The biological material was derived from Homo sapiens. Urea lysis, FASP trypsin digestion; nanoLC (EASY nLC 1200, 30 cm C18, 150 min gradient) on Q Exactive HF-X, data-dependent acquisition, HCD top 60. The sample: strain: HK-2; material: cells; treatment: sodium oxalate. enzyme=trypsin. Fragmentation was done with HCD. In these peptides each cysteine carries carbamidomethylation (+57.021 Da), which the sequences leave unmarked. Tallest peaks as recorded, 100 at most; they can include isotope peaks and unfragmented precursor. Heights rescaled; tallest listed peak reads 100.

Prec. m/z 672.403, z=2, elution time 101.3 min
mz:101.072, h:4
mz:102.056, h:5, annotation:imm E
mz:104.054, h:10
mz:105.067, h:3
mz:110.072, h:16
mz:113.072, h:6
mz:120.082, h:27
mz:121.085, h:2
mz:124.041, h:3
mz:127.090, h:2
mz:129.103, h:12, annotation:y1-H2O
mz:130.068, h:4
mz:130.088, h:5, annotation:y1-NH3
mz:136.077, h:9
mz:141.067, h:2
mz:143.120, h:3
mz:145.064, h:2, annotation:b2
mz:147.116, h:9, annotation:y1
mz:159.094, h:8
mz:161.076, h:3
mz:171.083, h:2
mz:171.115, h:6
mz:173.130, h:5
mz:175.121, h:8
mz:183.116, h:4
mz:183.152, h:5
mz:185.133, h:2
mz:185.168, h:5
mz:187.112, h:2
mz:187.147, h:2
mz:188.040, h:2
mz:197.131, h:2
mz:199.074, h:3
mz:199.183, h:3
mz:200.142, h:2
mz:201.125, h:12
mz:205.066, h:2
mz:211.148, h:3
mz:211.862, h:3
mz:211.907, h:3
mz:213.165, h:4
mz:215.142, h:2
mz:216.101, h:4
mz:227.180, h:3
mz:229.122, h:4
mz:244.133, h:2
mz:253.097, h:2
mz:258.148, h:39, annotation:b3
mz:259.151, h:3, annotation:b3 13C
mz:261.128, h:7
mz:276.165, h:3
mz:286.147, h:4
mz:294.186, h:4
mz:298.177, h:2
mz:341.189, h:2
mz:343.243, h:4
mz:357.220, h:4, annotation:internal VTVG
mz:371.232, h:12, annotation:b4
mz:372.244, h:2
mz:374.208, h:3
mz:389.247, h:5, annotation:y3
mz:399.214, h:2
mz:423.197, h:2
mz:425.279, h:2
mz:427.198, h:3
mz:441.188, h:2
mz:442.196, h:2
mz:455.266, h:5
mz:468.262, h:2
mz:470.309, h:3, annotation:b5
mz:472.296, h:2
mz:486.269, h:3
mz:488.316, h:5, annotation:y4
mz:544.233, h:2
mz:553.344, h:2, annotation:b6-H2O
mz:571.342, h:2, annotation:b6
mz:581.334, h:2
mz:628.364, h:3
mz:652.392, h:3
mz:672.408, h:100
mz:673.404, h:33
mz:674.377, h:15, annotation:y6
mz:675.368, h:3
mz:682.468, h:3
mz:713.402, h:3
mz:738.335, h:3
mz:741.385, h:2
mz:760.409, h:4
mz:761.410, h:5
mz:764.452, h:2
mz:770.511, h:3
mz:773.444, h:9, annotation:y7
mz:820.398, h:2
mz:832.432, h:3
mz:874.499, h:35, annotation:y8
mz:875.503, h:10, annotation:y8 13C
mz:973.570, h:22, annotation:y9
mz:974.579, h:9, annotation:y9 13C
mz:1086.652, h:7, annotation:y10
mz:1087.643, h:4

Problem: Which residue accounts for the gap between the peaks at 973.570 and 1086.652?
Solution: A gap of 113.082 fits leucine or isoleucine (L/I), residue mass 113.084.

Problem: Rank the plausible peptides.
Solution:
#1 SGLLVTVGEVLEK [99%]

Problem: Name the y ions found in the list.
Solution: y1, y3, y4, y6, y7, y8, y9 and y10.

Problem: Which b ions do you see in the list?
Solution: b2, b3, b4, b5 and b6.